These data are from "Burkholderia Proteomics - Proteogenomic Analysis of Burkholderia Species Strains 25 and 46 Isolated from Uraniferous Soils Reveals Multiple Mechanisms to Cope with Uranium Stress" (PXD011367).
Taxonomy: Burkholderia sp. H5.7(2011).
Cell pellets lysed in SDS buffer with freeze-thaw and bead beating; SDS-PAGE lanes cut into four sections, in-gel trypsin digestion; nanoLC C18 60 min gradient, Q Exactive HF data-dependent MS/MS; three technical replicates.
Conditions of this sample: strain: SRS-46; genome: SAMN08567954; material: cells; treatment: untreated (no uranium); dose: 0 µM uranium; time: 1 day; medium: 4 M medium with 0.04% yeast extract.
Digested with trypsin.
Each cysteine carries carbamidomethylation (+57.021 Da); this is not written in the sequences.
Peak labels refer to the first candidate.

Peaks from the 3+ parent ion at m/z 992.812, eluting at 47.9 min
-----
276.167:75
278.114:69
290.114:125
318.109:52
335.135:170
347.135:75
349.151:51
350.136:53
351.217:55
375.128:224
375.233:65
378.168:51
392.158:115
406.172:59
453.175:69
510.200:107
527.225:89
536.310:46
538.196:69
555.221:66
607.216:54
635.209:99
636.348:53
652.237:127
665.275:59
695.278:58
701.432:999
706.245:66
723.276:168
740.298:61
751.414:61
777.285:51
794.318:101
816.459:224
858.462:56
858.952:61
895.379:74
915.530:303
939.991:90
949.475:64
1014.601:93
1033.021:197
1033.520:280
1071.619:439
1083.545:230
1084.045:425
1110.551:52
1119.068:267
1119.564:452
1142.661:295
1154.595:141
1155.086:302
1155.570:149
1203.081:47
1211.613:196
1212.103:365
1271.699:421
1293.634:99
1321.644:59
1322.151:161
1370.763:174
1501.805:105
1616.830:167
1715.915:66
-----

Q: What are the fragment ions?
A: 276.167 = y2 | 278.114 = int. NY | 318.109 = b3-NH3 | 335.135 = b3 | 349.151 = int. YNA | 350.136 = int. GEY | 351.217 = y6^2+ | 375.128 = b4-NH3 | 375.233 = y3 | 378.168 = int. YVD | 392.158 = b4 | 406.172 = int. GYNA | 527.225 = a5 | 536.310 = y10^2+ | 538.196 = b5-NH3 | 555.221 = b5 | 636.348 = y12^2+ | 652.237 = b6-NH3 | 701.432 = y6 | 723.276 = b7-NH3 | 740.298 = b7 | 751.414 = y14^2+ | 794.318 = b8-NH3 | 816.459 = y7 | 858.462 = y16^2+ | 915.530 = y8 | 939.991 = y17^2+ | 1014.601 = y9 | 1033.021 = y19^2+ | 1033.520 = y19^2+ isotope | 1071.619 = y10 | 1083.545 = y20^2+ | 1084.045 = y20^2+ isotope | 1110.551 = y21-NH3^2+ | 1119.068 = y21^2+ | 1119.564 = y21^2+ isotope | 1142.661 = y11 | 1154.595 = y22^2+ | 1203.081 = y23-NH3^2+ | 1211.613 = y23^2+ | 1271.699 = y12 | 1321.644 = y25^2+ | 1322.151 = y25^2+ isotope | 1370.763 = y13 | 1501.805 = y14 | 1616.830 = y15 | 1715.915 = y16

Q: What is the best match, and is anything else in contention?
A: GNYGYNAATGEYVDMVEAGVVDPTKVTR
Confidence: very high

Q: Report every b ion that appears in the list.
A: b3, b4, b5 and b7.

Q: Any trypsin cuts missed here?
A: 1 missed, following K25.